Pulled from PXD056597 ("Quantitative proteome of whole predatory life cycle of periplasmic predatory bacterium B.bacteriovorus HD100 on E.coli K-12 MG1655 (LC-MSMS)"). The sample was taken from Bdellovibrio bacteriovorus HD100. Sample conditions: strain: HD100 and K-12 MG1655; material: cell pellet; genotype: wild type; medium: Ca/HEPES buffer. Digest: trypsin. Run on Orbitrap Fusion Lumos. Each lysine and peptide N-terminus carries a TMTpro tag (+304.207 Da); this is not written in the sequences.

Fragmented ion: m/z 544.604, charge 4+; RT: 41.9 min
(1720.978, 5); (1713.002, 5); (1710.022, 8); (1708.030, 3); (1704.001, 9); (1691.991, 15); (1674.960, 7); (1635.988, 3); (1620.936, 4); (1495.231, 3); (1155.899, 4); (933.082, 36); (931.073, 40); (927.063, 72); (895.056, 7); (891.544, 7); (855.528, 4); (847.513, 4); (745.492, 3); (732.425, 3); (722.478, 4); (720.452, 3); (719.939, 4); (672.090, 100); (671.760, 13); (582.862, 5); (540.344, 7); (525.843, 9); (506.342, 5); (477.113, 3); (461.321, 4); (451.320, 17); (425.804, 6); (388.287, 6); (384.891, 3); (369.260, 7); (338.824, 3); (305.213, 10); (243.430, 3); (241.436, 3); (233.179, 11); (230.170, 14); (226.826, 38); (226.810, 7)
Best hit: KIAENQKK (90%)
Modifications: only the fixed ones; Chemical formula: C73[13C]28H175N17[15N]8O25; Theoretical neutral mass: 2174.3893 Da; Intensity explained: 14%; Bond coverage: 6 of 7; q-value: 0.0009; Observed mass: 2174.387 Da; Order taken from the database: Q6-K7
Explained peaks:
305.213	intact tag
369.260	b1++
425.804	b2++
451.320	y1+
461.321	b3++
506.342	y3++
525.843	b4++
540.344	p-NH3++++
582.862	b5++
719.939	y7++